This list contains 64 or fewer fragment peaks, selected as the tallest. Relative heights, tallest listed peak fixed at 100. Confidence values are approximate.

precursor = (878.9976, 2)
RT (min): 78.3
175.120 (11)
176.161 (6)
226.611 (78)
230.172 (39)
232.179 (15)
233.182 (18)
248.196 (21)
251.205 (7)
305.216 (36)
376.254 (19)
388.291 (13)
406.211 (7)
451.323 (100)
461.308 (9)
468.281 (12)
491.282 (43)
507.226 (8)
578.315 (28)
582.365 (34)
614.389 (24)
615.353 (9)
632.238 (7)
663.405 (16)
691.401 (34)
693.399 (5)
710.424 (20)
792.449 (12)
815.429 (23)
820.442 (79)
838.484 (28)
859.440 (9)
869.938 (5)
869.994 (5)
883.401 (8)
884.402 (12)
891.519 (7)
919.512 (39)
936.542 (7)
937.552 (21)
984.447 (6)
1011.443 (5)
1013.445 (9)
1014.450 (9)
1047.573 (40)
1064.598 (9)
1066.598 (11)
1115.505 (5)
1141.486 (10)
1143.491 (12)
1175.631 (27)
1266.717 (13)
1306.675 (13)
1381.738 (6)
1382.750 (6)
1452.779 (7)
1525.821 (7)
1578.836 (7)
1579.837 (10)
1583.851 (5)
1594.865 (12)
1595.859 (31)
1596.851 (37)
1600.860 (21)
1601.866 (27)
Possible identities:
1) (tmtpro)-ADSLEVQQMK(tmtpro) - confident, 99%
Chemical formula: C63[13C]14H131N15[15N]4O24S | Theoretical neutral mass: 1755.9686 Da | Precursor error: +6.8 ppm | Intensity explained: 53% | Backbone bonds with an ion: 9 of 9 | From protein: Merlin (Nf2, P46662) | Residues: 313-322 | Protein's organism: Mus musculus | Residues the ladder does not order: none
Labelled peaks:
305.216: tag ion
376.254: b1
451.323: y1
491.282: b2
578.315: b3
582.365: y2
663.405: a4
691.401: b4
693.399: y3-NH3
710.424: y3
792.449: a5
820.442: b5
838.484: y4
869.994: precursor-H2O^2
891.519: a6
919.512: b6
937.552: y5
1047.573: b7
1066.598: y6
1175.631: b8
1266.717: y8
1306.675: b9
1381.738: y9
1382.750: y9 isotope

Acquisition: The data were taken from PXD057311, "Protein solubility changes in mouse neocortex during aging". organism=Mus musculus. Conditions of this sample: run type: fraction series; material: neocortex; fraction: basic pH fraction 64. The proteins had been digested by trypsin. MS/MS on Orbitrap Exploris 480, fragmentation by HCD.